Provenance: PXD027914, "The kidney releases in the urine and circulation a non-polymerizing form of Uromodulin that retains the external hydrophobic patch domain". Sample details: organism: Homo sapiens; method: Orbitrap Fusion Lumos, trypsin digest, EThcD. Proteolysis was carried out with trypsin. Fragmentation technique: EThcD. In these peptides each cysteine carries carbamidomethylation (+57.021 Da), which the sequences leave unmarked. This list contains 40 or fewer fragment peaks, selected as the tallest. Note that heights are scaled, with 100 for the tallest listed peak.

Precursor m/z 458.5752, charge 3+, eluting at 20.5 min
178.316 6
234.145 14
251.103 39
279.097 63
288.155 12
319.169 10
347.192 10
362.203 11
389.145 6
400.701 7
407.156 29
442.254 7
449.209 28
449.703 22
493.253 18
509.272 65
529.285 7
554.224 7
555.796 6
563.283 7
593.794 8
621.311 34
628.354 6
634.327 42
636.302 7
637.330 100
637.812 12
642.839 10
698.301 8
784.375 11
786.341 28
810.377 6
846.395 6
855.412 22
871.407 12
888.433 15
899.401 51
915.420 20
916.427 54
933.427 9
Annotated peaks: 636.30 [y5]
Suggested sequence: GKPENIVENM[+15.9949]VK, 60%
Measured neutral mass: 1372.704 Da
Apparently also in the isolation window: DYQFQSK/2 at m/z 458.21, with 234.15 [y2] | 279.10 [b2] | 362.20 [y3] | 407.16 [b3] | 509.27 [y4] | 554.22 [b4] | 637.33 [y5]